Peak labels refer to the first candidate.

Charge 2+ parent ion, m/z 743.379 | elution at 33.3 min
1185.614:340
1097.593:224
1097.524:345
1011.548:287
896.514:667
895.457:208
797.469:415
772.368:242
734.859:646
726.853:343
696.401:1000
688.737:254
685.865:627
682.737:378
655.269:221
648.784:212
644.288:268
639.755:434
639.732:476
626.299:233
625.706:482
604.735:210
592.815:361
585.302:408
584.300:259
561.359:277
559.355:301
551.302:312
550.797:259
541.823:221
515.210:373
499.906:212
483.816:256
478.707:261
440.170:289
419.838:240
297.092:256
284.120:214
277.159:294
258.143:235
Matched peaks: y2-H2O = 258.143, b3-H2O = 284.120, y11-NH3 2+ = 584.300, y11 2+ = 592.815, y13 2+ = 685.865, y6 = 696.401, precursor-NH3 2+ = 734.859, y8 = 896.514, b11 = 1097.524, y10 = 1097.593
Match: DSVSSNTVHGLIEK
Confidence: 99%
Not ruled out: none close
Chemical formula: C62H104N18O24
Monoisotopic mass: 1484.7471 Da
Intensity explained: 34%
Cleavages seen: 6 of 13
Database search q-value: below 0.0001
Neutral mass: 1484.743 Da

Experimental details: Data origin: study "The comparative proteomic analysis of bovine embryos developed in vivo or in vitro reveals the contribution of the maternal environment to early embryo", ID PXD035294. Sample: Bos taurus. Recorded for this sample: material: pool of 4 embryos; time: 4-6 cell stage. The proteins were cleaved with trypsin. The mass spectrometer used for acquisition was timsTOF.